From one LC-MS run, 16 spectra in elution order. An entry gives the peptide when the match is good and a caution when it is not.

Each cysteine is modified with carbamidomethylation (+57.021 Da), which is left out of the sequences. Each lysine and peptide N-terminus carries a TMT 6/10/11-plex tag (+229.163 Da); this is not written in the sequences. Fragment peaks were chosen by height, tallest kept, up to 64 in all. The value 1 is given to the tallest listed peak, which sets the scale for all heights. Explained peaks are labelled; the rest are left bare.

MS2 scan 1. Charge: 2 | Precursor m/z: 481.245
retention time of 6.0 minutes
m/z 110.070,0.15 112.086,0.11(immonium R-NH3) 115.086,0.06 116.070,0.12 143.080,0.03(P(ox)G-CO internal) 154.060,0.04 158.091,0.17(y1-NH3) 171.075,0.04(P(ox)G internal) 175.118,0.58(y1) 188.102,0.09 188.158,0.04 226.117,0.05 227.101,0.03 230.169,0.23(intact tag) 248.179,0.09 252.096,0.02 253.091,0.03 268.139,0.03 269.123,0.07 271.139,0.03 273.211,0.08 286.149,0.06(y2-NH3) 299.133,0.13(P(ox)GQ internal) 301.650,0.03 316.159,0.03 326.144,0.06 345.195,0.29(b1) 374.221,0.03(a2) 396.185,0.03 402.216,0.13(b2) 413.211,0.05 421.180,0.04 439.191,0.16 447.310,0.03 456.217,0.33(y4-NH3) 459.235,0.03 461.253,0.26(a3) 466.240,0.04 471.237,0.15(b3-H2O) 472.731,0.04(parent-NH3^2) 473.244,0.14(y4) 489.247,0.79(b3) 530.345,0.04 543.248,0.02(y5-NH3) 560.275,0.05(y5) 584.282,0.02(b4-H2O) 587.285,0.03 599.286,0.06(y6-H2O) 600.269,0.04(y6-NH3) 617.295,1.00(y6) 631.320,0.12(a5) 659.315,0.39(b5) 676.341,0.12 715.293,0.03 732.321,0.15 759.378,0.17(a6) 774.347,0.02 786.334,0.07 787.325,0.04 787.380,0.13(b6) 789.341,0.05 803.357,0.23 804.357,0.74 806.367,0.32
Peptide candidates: {"DGSP(ox)GQR": "75%"}

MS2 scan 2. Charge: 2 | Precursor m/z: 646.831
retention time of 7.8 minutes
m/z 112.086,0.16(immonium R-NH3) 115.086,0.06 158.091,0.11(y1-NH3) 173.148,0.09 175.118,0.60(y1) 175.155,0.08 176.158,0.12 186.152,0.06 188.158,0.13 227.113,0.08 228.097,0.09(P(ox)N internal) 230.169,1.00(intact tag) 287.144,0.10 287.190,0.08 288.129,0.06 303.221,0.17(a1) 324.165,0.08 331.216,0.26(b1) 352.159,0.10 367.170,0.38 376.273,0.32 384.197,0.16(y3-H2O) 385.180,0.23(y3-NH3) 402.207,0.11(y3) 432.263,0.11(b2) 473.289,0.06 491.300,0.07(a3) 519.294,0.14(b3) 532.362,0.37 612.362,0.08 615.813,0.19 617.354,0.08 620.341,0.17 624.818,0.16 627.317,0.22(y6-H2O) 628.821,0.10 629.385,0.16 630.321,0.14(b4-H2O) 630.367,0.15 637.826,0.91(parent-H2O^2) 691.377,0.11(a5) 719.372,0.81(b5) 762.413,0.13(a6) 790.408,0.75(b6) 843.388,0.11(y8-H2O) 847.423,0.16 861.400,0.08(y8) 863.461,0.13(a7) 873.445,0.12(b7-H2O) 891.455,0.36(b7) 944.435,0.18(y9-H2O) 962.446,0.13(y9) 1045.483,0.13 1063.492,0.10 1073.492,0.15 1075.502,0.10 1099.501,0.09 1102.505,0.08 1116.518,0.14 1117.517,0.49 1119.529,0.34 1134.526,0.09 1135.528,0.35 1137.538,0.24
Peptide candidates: {"TTSEAATP(ox)NR": "60%"}

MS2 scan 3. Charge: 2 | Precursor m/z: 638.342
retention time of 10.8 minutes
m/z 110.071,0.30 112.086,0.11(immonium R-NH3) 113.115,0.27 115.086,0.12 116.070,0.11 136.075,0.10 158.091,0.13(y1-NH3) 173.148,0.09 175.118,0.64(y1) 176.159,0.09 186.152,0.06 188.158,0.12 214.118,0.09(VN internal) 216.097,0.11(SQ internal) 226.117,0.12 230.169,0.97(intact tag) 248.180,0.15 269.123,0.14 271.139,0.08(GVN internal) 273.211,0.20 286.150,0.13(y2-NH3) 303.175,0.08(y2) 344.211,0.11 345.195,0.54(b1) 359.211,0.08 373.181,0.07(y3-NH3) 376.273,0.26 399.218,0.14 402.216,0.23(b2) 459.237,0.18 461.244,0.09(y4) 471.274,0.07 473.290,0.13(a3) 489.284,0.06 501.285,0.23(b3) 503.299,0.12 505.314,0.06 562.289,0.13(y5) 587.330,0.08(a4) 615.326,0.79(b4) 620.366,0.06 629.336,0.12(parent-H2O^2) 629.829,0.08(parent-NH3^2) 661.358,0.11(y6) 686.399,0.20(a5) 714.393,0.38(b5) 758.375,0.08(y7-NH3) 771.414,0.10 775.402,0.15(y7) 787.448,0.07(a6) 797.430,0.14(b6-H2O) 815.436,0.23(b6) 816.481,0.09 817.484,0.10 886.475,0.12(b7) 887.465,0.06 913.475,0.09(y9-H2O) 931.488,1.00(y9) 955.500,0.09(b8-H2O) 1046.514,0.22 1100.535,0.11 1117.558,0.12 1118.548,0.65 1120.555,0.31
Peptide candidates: {"N(deam)GVNVTASQR": "99%"}
Chemical formula: C49[13C]4H91N16[15N]O19 | Calculated monoisotopic mass: 1274.6782 Da | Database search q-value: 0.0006

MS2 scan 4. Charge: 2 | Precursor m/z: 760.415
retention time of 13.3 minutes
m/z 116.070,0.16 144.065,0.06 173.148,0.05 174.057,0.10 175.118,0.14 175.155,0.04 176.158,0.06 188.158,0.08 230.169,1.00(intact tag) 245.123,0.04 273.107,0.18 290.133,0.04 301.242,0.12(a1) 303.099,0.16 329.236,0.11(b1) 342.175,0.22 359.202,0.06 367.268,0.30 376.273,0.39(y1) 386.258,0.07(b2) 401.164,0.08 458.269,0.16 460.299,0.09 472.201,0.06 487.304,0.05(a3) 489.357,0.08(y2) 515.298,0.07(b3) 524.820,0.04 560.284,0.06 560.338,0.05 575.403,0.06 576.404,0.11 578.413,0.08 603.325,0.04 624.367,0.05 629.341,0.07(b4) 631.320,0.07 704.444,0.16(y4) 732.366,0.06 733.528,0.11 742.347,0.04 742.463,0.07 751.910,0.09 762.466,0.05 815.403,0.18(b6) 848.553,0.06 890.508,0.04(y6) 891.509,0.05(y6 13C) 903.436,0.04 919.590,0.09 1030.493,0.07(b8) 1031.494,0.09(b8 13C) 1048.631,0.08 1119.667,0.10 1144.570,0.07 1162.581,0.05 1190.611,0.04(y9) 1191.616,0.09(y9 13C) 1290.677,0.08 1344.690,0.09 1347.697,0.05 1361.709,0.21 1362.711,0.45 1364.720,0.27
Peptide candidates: {"VGENADSQIK at M+1": "80%", "VGENADSQ(deam)IK": "5%"}

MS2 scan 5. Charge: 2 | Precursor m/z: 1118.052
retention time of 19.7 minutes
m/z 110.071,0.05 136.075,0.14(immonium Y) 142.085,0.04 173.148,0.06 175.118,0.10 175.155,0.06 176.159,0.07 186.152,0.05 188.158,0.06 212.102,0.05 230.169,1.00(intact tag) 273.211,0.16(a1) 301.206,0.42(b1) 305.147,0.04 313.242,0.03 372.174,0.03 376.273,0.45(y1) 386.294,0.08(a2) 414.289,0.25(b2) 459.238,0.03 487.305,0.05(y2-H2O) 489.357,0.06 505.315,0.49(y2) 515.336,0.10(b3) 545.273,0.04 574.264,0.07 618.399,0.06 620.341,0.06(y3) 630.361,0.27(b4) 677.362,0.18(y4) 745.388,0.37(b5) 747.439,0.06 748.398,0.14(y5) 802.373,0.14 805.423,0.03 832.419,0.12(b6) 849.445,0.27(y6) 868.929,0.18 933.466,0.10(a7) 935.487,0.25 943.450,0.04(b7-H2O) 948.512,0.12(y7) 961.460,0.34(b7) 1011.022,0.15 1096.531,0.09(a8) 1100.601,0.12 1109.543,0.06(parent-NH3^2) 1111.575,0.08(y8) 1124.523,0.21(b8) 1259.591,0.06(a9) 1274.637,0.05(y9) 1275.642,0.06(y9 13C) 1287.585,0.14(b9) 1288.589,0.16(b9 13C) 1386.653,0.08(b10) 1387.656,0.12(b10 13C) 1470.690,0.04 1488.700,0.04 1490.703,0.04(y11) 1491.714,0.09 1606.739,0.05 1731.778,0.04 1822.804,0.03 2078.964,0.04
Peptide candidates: {"ALTDDSEYYVTAGDEK": "99%"}
Chemical formula: C92[13C]8H153N19[15N]2O36 | Calculated monoisotopic mass: 2234.0996 Da | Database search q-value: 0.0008

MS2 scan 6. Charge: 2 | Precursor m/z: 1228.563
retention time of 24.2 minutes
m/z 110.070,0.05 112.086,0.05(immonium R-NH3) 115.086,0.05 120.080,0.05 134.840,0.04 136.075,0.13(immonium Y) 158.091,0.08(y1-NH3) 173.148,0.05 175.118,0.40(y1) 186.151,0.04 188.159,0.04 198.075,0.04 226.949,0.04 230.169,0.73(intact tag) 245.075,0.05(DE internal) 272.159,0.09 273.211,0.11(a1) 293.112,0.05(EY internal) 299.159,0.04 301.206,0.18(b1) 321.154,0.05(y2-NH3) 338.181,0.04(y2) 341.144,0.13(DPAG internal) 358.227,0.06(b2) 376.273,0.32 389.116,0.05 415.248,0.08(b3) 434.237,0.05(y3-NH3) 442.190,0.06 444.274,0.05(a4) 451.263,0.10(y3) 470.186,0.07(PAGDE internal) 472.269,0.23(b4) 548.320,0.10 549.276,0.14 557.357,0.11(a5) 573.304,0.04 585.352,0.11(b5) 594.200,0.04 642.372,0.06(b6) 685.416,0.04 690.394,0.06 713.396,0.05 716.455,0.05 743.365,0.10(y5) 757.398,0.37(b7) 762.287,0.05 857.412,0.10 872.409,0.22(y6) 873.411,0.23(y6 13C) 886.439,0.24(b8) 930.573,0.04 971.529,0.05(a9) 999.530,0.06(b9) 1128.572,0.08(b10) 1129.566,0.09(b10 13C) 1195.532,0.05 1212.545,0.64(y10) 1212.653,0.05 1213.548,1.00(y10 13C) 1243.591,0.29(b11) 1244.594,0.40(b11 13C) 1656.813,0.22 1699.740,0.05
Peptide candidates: {"AGGGIGDEIEDPAGDEYEIYR at M+1": "75%"}

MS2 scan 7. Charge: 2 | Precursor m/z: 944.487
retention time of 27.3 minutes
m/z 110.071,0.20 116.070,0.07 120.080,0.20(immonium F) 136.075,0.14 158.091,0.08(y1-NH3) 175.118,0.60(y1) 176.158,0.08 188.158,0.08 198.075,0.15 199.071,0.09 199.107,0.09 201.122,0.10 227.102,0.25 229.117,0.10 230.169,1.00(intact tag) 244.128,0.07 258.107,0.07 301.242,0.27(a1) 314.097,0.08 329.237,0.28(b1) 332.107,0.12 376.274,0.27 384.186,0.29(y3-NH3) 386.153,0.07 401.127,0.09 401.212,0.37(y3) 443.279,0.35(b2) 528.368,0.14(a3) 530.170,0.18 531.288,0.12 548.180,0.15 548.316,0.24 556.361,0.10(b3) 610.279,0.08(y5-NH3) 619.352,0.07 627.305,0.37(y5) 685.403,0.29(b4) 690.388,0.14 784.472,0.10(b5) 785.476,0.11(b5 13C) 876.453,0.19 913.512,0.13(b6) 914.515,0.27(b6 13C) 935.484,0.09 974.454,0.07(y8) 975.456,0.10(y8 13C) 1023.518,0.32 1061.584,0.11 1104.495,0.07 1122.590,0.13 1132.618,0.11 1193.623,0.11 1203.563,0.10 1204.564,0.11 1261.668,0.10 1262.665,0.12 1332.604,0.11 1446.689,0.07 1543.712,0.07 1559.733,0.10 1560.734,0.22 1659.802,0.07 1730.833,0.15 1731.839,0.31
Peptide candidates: {"VNIEVEFAEPEPER at M+1": "99%"}
Chemical formula: C81[13C]4H132N19[15N]O28 | Calculated monoisotopic mass: 1885.9624 Da | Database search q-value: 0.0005

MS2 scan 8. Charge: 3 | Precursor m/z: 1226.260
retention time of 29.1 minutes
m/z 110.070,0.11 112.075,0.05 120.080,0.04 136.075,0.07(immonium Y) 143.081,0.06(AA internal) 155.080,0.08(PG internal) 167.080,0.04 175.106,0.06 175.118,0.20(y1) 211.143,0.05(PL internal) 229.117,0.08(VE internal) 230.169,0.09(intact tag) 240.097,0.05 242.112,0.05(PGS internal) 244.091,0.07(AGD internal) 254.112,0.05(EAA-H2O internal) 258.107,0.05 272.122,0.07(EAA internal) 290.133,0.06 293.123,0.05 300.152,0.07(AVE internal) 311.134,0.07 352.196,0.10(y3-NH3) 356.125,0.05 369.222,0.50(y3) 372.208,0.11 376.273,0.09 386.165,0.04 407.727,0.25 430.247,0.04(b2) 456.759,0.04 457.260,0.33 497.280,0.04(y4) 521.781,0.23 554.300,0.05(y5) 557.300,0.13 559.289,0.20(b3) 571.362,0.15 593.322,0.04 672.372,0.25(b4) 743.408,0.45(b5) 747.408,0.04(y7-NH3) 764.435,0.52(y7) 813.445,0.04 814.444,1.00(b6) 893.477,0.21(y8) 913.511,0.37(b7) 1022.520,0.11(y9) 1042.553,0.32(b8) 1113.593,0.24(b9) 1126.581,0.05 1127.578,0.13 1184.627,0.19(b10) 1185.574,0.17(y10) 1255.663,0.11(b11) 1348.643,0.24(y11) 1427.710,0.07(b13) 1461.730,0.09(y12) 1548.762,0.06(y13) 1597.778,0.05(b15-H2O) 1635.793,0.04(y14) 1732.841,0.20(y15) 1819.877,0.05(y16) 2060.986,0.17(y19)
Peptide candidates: {"EAELAAVEAAAGDSTPGSSPSSLYYEEPLGQPPR at M+1": "99%"}
Chemical formula: C157[13C]4H248N39[15N]O58 | Calculated monoisotopic mass: 3674.7791 Da | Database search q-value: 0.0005

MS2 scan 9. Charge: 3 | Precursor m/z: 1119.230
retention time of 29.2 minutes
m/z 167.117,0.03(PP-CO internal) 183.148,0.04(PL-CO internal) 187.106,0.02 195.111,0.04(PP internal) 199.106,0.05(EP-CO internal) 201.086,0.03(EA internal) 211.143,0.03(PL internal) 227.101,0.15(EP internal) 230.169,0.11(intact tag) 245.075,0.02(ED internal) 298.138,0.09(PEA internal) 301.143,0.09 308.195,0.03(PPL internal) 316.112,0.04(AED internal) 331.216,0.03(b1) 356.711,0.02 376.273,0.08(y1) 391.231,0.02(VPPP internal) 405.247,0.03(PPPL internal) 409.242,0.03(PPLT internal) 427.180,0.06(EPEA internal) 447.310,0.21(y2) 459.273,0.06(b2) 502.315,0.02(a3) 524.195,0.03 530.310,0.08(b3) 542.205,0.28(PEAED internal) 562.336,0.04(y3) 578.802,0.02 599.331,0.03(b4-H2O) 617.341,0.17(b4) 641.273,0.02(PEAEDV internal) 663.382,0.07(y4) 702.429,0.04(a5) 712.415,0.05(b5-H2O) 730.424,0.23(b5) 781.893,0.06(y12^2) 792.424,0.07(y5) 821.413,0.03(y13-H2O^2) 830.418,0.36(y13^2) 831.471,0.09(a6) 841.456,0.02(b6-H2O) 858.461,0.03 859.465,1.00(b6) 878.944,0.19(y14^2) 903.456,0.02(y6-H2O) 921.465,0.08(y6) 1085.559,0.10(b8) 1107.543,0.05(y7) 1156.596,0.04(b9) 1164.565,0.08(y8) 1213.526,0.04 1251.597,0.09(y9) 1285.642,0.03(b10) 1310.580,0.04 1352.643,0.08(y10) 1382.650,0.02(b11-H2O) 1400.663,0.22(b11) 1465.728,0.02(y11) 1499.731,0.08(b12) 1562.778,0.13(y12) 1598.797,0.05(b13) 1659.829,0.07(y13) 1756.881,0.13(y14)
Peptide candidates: {"TQASLEPEAEDVVPPPLTSGWEETDAK at M+1": "99%"}
Chemical formula: C142[13C]8H234N32[15N]2O52 | Calculated monoisotopic mass: 3353.6920 Da | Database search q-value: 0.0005

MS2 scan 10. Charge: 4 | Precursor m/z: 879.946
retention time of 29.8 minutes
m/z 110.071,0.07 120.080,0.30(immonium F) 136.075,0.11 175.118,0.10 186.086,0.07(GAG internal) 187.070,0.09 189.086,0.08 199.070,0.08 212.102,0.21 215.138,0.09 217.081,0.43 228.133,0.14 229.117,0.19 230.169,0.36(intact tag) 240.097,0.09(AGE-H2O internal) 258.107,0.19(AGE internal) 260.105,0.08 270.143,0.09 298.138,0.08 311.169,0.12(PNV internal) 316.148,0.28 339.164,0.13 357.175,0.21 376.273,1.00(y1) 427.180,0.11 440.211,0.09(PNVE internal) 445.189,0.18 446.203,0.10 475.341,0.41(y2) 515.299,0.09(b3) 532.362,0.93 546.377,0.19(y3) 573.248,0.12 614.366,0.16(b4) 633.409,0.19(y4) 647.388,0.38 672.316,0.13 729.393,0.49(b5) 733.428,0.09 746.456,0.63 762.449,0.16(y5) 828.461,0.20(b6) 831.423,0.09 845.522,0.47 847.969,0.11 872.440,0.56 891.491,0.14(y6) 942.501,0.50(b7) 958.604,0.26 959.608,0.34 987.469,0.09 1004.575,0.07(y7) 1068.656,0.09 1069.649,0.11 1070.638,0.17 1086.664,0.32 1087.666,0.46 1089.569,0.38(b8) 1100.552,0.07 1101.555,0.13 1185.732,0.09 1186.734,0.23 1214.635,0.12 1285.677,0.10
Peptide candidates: {"EVGVDVNFPNVEANVQAGAGEGELEESAVK at M+1": "75%", "EVGVDVNFPNVEAN(deam)VQAGAGEGELEESAVK": "5%", "EVGVDVNFPN(deam)VEANVQAGAGEGELEESAVK": "5%"}
Either deamidation, or the instrument picked a heavier isotope.

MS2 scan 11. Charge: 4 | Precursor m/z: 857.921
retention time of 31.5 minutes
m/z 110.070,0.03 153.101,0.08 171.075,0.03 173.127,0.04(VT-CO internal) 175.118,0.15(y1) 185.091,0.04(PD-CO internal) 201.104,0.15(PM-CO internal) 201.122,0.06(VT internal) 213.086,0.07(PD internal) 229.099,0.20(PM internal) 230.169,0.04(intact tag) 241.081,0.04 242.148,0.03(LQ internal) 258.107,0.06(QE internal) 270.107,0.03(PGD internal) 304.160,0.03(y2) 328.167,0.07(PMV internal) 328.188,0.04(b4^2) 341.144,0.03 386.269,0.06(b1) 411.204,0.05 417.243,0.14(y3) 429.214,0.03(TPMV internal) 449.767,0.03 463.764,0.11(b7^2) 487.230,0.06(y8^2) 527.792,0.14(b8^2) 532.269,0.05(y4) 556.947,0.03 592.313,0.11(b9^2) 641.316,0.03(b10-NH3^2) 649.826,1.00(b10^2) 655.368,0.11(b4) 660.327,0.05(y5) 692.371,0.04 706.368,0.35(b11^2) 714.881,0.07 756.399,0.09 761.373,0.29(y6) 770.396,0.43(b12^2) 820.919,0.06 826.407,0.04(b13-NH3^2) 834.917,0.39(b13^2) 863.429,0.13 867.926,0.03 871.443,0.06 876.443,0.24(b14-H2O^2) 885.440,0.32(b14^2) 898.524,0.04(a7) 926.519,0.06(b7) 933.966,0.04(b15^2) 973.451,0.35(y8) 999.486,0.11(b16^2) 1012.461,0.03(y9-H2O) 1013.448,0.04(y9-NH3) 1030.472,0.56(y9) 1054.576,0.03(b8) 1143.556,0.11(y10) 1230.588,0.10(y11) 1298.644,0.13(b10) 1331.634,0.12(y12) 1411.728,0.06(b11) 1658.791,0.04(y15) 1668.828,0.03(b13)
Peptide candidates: {"RPGDTAVQEDLQETPMVTSLGPDTQDLER at M+1": "99%"}
Chemical formula: C140[13C]4H236N39[15N]O54S | Calculated monoisotopic mass: 3426.6776 Da | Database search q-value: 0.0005

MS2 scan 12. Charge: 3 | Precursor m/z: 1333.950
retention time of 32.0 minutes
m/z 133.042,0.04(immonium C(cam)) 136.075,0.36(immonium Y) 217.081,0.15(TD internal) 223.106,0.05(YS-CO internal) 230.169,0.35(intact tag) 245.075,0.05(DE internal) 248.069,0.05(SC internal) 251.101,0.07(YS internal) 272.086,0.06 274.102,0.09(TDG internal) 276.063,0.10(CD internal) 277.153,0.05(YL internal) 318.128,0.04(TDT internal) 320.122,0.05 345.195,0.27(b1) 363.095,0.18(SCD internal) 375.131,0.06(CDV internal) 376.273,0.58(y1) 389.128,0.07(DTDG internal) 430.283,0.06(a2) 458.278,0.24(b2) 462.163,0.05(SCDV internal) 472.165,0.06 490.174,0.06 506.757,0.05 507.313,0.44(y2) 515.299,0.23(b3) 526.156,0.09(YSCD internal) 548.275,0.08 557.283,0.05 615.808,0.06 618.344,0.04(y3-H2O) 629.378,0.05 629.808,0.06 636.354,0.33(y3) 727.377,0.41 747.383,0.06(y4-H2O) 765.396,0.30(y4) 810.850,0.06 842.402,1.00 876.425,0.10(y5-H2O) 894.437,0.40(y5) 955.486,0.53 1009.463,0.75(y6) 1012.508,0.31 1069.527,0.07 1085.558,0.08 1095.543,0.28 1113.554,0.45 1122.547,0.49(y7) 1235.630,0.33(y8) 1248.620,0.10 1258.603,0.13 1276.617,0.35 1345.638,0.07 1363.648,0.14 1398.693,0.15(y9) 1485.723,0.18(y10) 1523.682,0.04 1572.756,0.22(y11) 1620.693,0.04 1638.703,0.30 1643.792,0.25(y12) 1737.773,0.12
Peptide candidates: {"DLGP(ox)DDLGTYSCDVTDTDGIASSYLIDEEEMK at M+1": "90%"}
Chemical formula: C163[13C]8H266N36[15N]2O67S2 | Calculated monoisotopic mass: 3997.8226 Da

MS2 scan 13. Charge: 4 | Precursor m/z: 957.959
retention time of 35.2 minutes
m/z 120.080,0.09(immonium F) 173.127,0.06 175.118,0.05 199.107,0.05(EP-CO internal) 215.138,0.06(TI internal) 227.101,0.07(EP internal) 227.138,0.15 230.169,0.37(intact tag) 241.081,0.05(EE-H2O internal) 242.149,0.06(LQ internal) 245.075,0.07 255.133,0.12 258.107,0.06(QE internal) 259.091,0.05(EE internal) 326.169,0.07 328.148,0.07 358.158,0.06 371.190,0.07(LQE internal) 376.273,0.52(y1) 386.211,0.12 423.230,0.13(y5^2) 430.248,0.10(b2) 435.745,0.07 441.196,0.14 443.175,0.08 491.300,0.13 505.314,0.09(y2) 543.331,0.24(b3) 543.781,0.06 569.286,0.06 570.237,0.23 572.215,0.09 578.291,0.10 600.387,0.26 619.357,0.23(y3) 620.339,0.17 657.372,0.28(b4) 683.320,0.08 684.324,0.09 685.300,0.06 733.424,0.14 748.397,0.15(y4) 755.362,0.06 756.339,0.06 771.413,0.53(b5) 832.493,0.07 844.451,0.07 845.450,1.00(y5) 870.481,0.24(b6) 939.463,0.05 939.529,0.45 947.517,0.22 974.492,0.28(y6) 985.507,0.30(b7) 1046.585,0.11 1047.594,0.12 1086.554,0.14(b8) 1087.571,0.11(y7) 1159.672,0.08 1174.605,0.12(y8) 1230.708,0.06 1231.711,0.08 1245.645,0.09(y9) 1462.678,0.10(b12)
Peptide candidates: {"EAINNVDTSSSDFTILQEMEEASLEPENEK at M+1": "98%"}
Chemical formula: C156[13C]8H261N37[15N]2O63S | Calculated monoisotopic mass: 3826.8348 Da | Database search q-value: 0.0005

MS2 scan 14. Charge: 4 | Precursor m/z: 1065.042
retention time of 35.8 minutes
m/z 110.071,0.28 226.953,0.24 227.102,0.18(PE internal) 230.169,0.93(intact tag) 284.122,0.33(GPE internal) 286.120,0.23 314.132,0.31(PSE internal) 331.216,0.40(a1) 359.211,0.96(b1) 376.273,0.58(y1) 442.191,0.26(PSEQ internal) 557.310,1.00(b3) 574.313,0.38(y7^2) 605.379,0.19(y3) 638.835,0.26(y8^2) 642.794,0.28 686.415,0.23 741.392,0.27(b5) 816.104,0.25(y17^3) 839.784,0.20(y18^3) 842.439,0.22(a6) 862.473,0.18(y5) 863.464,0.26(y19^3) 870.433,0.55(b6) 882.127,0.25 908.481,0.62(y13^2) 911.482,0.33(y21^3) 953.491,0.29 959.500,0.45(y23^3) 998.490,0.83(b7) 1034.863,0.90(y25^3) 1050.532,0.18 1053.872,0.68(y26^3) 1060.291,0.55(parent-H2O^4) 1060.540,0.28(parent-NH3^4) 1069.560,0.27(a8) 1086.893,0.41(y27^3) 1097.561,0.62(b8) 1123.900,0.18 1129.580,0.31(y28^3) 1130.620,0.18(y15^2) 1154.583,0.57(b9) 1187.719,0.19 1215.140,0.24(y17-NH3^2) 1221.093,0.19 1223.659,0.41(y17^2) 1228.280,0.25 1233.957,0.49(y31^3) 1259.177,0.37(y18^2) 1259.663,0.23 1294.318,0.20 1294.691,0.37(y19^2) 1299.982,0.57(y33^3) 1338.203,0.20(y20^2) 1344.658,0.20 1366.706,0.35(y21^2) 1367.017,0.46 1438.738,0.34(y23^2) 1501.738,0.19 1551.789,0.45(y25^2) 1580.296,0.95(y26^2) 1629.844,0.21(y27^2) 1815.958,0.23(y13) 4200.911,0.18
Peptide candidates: {"EPTPSEQVGPEGSGSAAGESKPVLTEEERQEQTK at M+1": "99%"}
Chemical formula: C171[13C]12H298N45[15N]3O67 | Calculated monoisotopic mass: 4255.1701 Da | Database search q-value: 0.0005

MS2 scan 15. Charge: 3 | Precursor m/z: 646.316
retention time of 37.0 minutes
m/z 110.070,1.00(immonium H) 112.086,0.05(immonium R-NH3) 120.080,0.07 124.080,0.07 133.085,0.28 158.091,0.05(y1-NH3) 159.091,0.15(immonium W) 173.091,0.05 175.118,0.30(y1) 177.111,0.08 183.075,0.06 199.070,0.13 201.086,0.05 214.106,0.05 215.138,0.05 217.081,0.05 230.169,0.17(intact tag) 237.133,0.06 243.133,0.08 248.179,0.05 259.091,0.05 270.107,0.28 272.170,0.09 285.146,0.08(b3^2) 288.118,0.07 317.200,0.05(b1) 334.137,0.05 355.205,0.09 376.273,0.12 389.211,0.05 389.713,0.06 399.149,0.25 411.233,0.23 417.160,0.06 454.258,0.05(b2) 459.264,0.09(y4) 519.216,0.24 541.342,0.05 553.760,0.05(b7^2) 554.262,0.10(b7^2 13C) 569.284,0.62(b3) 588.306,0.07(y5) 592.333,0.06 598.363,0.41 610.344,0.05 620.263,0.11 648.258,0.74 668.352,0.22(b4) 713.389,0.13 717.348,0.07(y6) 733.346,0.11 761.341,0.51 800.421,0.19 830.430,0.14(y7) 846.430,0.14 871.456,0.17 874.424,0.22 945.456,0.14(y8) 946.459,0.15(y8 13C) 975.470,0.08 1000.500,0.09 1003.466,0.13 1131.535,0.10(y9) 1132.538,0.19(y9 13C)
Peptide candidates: {"SHDVHWDIEEGVQR at M+1": "99%"}
Chemical formula: C81[13C]4H127N24[15N]O27 | Calculated monoisotopic mass: 1934.9438 Da | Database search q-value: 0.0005

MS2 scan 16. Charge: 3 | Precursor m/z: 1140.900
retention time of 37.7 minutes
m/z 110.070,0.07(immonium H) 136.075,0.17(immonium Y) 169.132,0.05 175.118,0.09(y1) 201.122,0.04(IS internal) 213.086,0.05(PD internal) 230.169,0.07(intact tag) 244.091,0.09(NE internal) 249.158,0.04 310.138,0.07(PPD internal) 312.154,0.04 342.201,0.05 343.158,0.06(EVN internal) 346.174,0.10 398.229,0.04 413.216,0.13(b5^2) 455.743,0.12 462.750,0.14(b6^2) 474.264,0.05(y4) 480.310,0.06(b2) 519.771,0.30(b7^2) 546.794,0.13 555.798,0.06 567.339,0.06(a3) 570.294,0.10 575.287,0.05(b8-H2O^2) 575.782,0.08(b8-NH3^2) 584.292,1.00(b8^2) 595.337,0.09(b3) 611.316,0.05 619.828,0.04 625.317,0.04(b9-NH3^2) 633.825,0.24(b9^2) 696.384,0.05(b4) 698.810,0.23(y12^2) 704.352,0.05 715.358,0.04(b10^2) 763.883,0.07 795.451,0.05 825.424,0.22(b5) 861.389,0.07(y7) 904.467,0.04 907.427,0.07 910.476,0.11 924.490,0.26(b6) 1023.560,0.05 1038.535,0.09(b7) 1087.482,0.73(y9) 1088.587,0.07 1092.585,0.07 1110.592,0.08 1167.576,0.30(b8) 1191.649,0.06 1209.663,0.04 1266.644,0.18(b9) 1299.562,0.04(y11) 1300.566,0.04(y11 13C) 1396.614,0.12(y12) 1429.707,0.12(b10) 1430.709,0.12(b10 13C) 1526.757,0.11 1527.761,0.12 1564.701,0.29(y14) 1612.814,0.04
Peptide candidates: {"HLDTEVNEVYISLLPAPPDPEEEEEVAR at M+1": "99%"}
Chemical formula: C148[13C]4H236N35[15N]O53 | Calculated monoisotopic mass: 3418.6983 Da | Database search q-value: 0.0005

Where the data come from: Protease for the digest: trypsin. Precursors were fragmented using HCD.